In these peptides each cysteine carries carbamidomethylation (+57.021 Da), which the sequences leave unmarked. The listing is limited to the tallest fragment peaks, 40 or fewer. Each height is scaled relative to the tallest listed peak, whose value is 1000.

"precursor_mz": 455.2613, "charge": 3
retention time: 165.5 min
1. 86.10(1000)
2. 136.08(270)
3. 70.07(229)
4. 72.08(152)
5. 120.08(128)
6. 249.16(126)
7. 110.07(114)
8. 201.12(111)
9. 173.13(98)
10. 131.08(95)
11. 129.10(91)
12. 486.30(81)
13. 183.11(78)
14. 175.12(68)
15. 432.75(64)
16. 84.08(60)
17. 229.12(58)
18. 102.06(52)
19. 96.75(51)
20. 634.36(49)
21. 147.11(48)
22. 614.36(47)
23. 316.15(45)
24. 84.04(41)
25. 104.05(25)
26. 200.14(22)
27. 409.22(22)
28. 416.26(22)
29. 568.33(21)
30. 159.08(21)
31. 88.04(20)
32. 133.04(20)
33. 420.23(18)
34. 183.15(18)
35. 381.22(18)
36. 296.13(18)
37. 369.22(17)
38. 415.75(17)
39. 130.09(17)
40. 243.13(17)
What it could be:
  LDISAHIQPITR (high)
PTMs: none; Elemental formula: C60H102N18O18; Calculated mass: 1362.7619 Da; Matched intensity: 59%; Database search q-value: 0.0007; Source protein: U5 small nuclear ribonucleoprotein 200 kDa helicase (TRIADDRAFT_51100, B3SBW2); Location: 1183-1194; Residues whose order the peaks leave open: L1-D2, I3-A5, H6-I7, P9-T11
Identified fragments: y1 = 175.12; y4 = 486.30; y5 = 614.36; y7++ = 432.75; y10++ = 568.33; b2 = 229.12; a2 = 201.12; int(SA-CO) = 131.08; int(SA) = 159.08; int(SAH) = 296.13; int(DIS) = 316.15; int(ISAH) = 409.22; P immonium = 70.07; Q-NH3 immonium = 84.04; L/I immonium = 86.10; D immonium = 88.04; H immonium = 110.07

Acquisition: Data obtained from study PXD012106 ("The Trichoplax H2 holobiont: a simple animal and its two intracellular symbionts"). The origin of the sample is Trichoplax sp. H2. Sample details: material: whole animals. The protein sample was treated with trypsin for digestion. MS/MS on Q Exactive, fragmentation by HCD.